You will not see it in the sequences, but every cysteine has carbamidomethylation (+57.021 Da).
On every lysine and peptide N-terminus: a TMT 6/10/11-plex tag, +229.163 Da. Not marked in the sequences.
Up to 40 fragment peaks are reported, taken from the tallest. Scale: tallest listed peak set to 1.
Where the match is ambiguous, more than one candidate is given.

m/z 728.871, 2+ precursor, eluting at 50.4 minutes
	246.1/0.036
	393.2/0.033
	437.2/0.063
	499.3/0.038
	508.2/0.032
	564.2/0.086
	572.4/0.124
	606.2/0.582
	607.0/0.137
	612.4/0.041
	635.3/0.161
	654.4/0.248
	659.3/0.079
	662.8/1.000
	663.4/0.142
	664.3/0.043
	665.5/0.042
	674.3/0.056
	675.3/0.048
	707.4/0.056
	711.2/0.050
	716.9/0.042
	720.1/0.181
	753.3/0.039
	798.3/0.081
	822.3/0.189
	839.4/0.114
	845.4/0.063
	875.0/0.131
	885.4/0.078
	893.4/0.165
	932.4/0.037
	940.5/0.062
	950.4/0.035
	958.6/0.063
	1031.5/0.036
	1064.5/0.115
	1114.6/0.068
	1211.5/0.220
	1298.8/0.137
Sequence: NDLSYAGNFLN
Match probability: 99%
Could also be: none
PTMs: only the fixed ones
Molecular formula: C62[13C]4H98N15[15N]O21
Share of listed intensity explained: 33%
Cleavages seen: 7 of 10
Protein: Citrate synthase (gltA, P0ABH7)
Protein positions: 190-200
Taxon: Escherichia coli
Observed mass: 1455.727 Da
Termini: one end was not made by the enzyme
Matched peaks: {"y_2 +LN": 246.1, "y_3 +F": 393.2, "y_5 +GN": 564.2, "y_6 +A": 635.3, "y_7 +Y": 798.3, "y_8 +S": 885.4, "b_3 +NDL": 572.4, "b_4 +S": 659.3, "b_5 +Y": 822.3, "b_6 +A": 893.4, "b_7 +G": 950.4, "b_8 +N": 1064.5, "b_9 +F": 1211.5, "b_7-18": 932.4, "precursor-18^2": 720.1}

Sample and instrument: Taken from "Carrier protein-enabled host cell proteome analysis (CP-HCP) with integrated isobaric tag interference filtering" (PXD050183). Sample organism: Escherichia coli. DH5-alpha E. coli grown in LB, lysed, trypsin-digested, TMT-labelled and multiplexed with varying carrier proteome and BSA; analysed on Orbitrap Fusion by data-dependent MS2 or SPS-MS3 with real-time search. The sample: strain: DH5-alpha; material: cell lysate digest; medium: LB broth. The proteins had been digested by trypsin. Instrument = Orbitrap Fusion; fragmentation = CID. Low-resolution MS/MS; allow 0.5 m/z on fragment masses.